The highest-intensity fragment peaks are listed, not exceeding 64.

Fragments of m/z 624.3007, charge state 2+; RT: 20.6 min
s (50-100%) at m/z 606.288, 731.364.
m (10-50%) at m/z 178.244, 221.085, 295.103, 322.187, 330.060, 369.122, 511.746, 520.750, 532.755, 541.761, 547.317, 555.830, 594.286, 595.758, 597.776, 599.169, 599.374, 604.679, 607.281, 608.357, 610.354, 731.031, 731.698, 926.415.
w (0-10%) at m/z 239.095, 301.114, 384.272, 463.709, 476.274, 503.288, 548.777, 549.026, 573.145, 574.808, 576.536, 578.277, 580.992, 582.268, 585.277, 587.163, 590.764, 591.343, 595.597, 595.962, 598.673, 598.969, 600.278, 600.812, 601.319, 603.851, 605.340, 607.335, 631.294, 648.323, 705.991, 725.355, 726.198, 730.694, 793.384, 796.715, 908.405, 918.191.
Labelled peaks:
- y_2, 322.187
- b_7^2, 463.709
- b_3, 476.274
- b_8-H2O^2, 532.755
- b_8^2, 541.761
- y_4-H2O, 582.268
- y_4, 600.278
- b_5-NH3, 631.294
- b_5, 648.323
- b_7-H2O, 908.405
- b_7, 926.415
Matches:
* RYRGDYDRF (95%)
Modified residues: none; Formula: C55H78N18O16; Explained intensity: 16%; Bond coverage: 4 of 8; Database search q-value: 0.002; Protein match: Heterogeneous nuclear ribonucleoprotein U-like protein 2 (HNRNPUL2, Q1KMD3); Location: 693-701; Organism: Homo sapiens; Neutral mass: 1246.587 Da; Order taken from the database: R1-R3, G4-D5, Y6-D7

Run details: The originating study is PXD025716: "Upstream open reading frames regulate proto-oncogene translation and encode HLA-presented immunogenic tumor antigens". The sample was taken from Homo sapiens. Immunopeptidome study searching for HLA class I ligands derived from upstream open reading frames (uORFs) in malignant and benign tissues to find tumor-associated antigens. This deposit holds only benign CD34-enriched hematopoietic progenitor cells from five donors, each measured in 3 to 5 technical replicate injections. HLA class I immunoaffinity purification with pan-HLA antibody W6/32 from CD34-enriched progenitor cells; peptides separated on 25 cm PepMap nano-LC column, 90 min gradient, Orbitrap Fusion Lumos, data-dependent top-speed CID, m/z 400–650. The peptides were analyzed without enzymatic digestion. Fragmented by CID.